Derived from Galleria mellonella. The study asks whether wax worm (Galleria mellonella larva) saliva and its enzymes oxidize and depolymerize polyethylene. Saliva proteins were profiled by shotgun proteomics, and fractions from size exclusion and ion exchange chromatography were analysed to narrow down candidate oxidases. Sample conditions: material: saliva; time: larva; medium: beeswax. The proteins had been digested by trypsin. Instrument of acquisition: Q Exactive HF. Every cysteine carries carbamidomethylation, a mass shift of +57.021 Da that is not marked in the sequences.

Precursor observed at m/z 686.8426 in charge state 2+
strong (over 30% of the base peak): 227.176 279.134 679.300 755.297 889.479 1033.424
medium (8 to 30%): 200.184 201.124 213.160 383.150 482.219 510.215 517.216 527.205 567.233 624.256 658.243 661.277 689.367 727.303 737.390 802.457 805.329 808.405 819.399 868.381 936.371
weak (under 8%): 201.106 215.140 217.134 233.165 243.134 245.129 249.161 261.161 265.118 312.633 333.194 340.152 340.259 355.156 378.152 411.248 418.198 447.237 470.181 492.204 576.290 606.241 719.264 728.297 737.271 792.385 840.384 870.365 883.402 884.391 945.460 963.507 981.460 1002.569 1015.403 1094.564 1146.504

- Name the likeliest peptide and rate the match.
  LLLPMGSHGGMPY
Confidence: 99%

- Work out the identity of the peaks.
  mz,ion
227.176,b2
279.134,y2
340.259,b3
383.150,int. HGGM
510.215,int. PMGSH
517.216,y10++
567.233,int. PMGSHG
661.277,y6
805.329,y8
936.371,y9
963.507,b10
1033.424,y10
1146.504,y11

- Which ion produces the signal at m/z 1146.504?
  The peak at m/z 1146.504 belongs to y11, i.e. the last 11 residues (LPMGSHGGMPY), charge 1+.